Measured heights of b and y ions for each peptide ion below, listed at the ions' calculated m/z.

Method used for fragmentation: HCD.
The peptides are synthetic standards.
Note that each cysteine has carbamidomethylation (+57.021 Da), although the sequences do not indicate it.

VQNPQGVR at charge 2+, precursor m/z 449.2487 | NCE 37
175.119 26 y1
228.134 35 b2
274.187 1 y2
278.664 16 y5 2+
331.209 17 y3
342.177 4 b3
459.267 10 y4
556.320 100 y5
670.363 82 y6
798.422 6 y7

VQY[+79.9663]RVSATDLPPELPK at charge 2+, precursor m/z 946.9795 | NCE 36
147.113 14 y1
244.166 62 y2
357.250 9 y3
550.742 21 b9 2+
583.345 6 y5
607.284 6 b10 2+
627.265 6 b4
680.398 22 y6
793.482 2 y7
813.365 2 b6
884.403 2 b7
1100.477 100 b9
1213.561 47 b10
1536.709 10 b13
1649.793 3 b14

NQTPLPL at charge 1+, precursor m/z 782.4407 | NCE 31
229.155 100 y2
243.109 44 b2
342.239 5 y3
344.156 21 b3
439.292 14 y4
441.209 6 b4
540.339 5 y5
554.293 4 b5